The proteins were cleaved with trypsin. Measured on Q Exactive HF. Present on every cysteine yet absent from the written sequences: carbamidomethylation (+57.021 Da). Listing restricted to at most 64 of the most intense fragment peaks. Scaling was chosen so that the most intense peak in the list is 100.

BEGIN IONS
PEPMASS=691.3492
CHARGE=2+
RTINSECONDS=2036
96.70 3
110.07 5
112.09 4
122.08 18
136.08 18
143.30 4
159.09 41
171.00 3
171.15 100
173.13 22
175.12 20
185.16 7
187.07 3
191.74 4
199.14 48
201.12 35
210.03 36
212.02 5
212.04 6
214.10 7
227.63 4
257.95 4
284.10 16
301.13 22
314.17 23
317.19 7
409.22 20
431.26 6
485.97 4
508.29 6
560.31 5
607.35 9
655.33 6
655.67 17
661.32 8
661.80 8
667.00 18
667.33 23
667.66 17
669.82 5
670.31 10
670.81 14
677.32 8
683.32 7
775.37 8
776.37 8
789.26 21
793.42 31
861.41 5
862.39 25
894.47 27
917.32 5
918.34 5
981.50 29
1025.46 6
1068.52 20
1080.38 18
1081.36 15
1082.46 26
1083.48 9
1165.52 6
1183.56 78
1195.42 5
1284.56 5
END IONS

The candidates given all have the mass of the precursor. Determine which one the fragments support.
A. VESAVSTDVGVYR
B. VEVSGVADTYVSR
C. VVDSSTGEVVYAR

C, peptide VVDSSTGEVVYAR. Compare the matched b and y ions: 1 for A, 1 for B and 11 for C.

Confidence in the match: 99%
Explained peaks: imm R-NH3 112.09, imm Y 136.08, a2+ 171.15, y1+ 175.12, internal-GE 187.07, b2+ 199.14, b3+ 314.17, y3+ 409.22, y4+ 508.29, y5+ 607.35, y7+ 793.42, y8+ 894.47, y9+ 981.50, y10+ 1068.52, y11+ 1183.56